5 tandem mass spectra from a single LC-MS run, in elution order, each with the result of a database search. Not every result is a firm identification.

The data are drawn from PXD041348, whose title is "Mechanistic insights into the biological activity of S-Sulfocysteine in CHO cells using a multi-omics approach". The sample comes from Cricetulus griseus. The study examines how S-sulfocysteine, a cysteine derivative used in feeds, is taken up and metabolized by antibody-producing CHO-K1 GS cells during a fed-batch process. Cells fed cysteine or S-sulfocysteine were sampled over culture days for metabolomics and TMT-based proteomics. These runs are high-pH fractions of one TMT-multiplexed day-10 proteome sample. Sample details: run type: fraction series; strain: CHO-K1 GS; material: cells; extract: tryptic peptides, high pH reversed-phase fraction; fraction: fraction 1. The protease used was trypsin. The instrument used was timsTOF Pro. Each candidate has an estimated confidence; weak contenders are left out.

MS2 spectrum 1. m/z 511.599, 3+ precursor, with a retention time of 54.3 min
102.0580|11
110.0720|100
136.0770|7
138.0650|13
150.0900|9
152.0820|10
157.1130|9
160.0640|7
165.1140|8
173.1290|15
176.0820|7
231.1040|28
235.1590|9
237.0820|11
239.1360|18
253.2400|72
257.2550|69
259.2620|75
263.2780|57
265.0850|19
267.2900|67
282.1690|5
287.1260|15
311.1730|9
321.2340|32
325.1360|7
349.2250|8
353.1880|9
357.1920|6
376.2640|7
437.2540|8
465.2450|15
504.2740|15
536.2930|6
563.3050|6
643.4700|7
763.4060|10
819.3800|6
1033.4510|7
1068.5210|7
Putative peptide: [+304.2071]-C[+57.0215]ALNEHSLER (prob. 90%)
Bonds covered: 3 of 9
Order taken from the database: A2-N4, E5-H6, S7-R10
Ions assigned:
  110.0720 H immonium
  437.2540 a1
  465.2450 b1
  504.2740 y4
  763.4060 b4

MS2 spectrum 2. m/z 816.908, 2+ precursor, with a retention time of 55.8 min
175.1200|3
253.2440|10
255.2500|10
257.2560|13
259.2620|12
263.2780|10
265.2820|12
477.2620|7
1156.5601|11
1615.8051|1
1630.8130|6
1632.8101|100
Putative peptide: [+304.2071]-GDPPQLSNSEER (prob. 60%)
Ions assigned:
  175.1200 y1
  477.2620 b2
  1156.5601 y10
  1632.8101 p

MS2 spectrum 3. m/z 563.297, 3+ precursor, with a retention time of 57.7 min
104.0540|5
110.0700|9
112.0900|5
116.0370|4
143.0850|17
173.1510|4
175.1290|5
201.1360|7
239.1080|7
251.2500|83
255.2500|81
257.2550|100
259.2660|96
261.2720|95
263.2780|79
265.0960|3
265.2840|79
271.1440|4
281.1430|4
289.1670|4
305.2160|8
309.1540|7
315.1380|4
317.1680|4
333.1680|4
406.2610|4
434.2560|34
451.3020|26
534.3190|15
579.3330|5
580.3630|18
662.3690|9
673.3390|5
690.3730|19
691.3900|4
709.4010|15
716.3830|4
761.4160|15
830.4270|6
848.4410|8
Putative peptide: [+304.2071]-EQQASMEEK[+304.2071] (prob. 99%)
Bonds covered: 6 of 8
Order taken from the database: E8-K9
Ions assigned:
  104.0540 M immonium
  305.2160 tag ion
  406.2610 a1
  434.2560 b1
  534.3190 a2
  580.3630 y2
  673.3390 b3-NH3
  690.3730 b3
  691.3900 y3-H2O
  709.4010 y3
  761.4160 b4
  830.4270 b5-H2O
  848.4410 b5

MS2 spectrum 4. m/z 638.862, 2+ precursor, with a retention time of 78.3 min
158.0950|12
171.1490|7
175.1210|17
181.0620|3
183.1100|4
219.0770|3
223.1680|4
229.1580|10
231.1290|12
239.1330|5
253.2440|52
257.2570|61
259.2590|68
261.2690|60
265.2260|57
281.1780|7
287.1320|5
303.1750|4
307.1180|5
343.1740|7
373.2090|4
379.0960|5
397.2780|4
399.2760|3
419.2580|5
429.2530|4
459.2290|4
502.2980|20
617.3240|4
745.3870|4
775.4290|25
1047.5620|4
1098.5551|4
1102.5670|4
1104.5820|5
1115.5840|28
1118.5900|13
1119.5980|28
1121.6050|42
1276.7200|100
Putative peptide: [+304.2071]-NLQDVVER (prob. 90%)
Bonds covered: 5 of 7
Order taken from the database: V5-E7
Ions assigned:
  158.0950 y1-NH3
  175.1210 y1
  287.1320 y2-NH3
  419.2580 b1
  502.2980 y4
  617.3240 y5
  745.3870 y6
  775.4290 b4
  1276.7200 p

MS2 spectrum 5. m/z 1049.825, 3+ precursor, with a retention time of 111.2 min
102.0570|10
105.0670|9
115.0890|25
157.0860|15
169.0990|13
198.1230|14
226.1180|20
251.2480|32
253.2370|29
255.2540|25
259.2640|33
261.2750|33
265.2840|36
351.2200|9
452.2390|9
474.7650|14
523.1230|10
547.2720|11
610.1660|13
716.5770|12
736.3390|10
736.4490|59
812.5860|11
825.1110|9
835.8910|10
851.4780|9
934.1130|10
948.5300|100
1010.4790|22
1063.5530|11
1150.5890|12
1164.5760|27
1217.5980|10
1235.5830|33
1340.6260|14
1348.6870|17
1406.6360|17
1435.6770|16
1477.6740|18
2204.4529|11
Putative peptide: [+42.0106]-AEPQPAPSGLTDEAAISC[+57.0215]C[+57.0215]SDPDPSTK[+304.2071] (prob. 90%)
Bonds covered: 8 of 26
Order taken from the database: A1-Q4, P5-A14, I16-C19, P24-K27
Ions assigned:
  474.7650 y6++
  523.1230 internal C[+57.0215]C[+57.0215]SD
  736.4490 y4
  835.8910 y12++
  851.4780 y5
  948.5300 y6
  1063.5530 y7
  1150.5890 y8
  1340.6260 y23++
  1406.6360 b14
  1477.6740 b15